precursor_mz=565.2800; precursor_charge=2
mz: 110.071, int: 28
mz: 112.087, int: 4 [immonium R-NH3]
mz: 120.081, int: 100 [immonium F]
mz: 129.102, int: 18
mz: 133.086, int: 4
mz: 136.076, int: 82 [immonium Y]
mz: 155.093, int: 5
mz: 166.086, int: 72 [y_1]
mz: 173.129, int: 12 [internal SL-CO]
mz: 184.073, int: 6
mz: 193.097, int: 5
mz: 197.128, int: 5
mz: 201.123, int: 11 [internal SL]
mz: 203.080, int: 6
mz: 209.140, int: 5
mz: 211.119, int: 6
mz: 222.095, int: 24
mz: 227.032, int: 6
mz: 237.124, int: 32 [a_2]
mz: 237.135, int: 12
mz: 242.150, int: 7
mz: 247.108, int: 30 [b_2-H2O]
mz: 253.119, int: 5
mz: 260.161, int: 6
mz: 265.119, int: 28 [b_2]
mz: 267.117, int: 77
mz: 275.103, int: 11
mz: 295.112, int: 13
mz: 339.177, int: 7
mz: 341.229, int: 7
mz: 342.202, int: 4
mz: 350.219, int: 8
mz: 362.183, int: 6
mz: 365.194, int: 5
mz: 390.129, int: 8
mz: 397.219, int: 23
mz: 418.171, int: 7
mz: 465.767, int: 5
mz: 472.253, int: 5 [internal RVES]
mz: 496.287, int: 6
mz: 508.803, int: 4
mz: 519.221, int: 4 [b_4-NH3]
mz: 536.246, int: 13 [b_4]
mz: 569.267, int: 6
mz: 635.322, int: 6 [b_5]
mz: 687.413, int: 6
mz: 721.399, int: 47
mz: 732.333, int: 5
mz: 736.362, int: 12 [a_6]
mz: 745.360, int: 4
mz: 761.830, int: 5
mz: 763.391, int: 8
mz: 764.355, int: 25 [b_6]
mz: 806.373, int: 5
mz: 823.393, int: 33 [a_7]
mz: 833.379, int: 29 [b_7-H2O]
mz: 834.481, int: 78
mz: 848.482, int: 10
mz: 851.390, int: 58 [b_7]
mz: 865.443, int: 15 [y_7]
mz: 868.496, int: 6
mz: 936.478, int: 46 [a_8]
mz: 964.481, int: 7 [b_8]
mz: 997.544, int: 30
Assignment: TYDRVESLF
Assignment confidence: 0.99
Theoretical neutral mass: 1128.5451 Da
Precursor mass error: +0.3 ppm
Backbone bonds with an ion: 6 of 8
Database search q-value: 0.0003
Protein's organism: Homo sapiens
Stretches of unproven order: T1-Y2, D3-R4

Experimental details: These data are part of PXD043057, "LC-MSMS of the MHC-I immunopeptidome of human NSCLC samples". The sample was prepared from Homo sapiens. The sample: material: lung tumor tissue; clinical group: non-small cell lung carcinoma; extract: MHC class I immunoprecipitation (W6/32), eluted peptides. A protease was not used on the sample before the peptides were measured. Spectra were acquired on orbitrap.